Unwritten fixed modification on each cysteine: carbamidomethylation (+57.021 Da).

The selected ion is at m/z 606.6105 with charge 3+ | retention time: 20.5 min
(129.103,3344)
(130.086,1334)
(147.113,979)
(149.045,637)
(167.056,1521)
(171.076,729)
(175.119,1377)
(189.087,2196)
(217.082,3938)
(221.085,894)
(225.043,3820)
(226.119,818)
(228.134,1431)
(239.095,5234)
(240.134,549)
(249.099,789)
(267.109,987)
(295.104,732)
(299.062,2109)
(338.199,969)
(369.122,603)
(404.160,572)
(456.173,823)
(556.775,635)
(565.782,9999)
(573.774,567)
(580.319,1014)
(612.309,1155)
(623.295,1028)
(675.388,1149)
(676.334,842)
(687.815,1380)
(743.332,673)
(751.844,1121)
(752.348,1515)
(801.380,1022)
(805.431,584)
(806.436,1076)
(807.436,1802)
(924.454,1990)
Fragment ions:
y1 175.119
a2 189.087
b2 217.082
y6²⁺ 338.199
int(PGEGD) 456.173
y11-H2O²⁺ 556.775
y11²⁺ 565.782
y12²⁺ 623.295
y6 675.388
y13²⁺ 687.815
y14-NH3²⁺ 743.332
y14²⁺ 751.844
y14²⁺+i 752.348
y15²⁺ 801.380
Sequences that fit:
- SEVQEDPGEGDGSTVRR (highly likely, 90%)
Intensity explained: 44%; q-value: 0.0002; Protein match: E3 ubiquitin-protein ligase pellino homolog 2-like (LOC115574323, A0A671YNX0); Species: Sparus aurata; Neutral mass: 1816.810 Da

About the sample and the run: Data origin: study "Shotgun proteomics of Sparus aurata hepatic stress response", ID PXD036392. Sample: Sparus aurata. Conditions of this sample: material: liver; trial: overcrowding; time: 54 days. The protease used was trypsin. These spectra were measured on Q Exactive.